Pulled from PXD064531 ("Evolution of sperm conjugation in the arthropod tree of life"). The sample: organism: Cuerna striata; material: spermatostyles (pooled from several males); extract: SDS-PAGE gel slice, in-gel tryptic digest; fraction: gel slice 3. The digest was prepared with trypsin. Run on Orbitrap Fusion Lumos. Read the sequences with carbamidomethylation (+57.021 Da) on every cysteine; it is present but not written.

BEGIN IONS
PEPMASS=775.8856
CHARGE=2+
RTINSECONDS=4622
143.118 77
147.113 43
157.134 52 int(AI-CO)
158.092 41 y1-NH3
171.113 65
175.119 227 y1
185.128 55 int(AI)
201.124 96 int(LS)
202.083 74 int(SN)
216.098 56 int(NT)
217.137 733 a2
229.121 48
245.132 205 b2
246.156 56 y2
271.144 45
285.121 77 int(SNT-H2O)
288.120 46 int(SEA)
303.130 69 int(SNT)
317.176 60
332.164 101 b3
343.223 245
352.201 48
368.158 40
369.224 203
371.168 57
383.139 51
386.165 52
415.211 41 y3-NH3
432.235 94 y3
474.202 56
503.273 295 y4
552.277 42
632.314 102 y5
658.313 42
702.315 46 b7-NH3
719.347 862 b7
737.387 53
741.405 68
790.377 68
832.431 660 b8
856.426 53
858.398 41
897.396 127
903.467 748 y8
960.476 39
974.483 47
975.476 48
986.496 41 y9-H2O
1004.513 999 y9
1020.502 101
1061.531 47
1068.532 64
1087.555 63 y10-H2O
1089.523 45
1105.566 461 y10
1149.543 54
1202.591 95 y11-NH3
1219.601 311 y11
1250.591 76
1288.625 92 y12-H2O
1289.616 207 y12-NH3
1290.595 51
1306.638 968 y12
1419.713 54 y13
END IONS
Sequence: MLSNTTAISEAWAR [0.99]
Modifications: none
Chemical formula: C66H107N19O22S
Precursor mass error: +0.5 ppm
Explained intensity: 79%
Cleavages seen: 13 of 13
Neutral mass: 1549.757 Da
Residues whose order the peaks leave open: none